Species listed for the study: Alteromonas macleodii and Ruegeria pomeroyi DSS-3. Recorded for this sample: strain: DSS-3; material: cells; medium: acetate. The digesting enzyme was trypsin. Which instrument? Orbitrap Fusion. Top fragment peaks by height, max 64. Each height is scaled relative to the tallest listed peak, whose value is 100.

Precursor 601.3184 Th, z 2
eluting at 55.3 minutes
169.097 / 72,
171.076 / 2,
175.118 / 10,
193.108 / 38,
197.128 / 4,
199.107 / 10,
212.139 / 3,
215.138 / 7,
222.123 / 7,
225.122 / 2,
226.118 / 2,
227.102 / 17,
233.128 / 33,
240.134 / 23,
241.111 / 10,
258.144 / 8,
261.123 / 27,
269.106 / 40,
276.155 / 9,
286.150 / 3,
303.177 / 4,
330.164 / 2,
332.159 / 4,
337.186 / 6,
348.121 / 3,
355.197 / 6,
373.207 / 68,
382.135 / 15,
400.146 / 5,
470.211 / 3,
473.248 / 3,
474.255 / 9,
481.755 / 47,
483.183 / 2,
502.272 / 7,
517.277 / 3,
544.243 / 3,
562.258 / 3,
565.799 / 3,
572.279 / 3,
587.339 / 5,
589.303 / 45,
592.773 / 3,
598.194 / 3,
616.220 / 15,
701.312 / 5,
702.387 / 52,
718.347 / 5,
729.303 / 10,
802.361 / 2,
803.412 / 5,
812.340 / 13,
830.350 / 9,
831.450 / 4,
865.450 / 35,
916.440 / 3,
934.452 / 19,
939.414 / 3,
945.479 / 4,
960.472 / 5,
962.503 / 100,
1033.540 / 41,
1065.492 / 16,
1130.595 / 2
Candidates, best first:
* APAPYLSQAQR [almost certain, 99%]
Precursor mass error: -2.4 ppm | Explained intensity: 57% | Bonds covered: 9 of 10 | Protein's organism: Ruegeria pomeroyi | Stretches of unproven order: Q8-A9
Assigned peaks:
| m/z | ion |
|---|---|
| 169.097 | b2 |
| 175.118 | y1 |
| 212.139 | a3 |
| 222.123 | b3-18 |
| 233.128 | int. PY-28 |
| 240.134 | b3 |
| 261.123 | int. PY |
| 286.150 | y2-17 |
| 303.177 | y2 |
| 332.159 | int. APY |
| 337.186 | b4 |
| 481.755 | y8(2+) |
| 502.272 | y4 |
| 517.277 | y9(2+) |
| 565.799 | y10(2+) |
| 572.279 | y5-17 |
| 589.303 | y5 |
| 702.387 | y6 |
| 865.450 | y7 |
| 945.479 | y8-17 |
| 962.503 | y8 |
| 1033.540 | y9 |
| 1130.595 | y10 |
Probable co-eluting peptide: HMMTDLTPEK, charge 2, m/z 601.78; its peaks: b2 269.106, y2 276.155, y3 373.207, b3 400.146, y4 474.255, y5 587.339, b5 616.220, b6 729.303, y7 803.412, b7 830.350, y8 934.452, y9 1065.492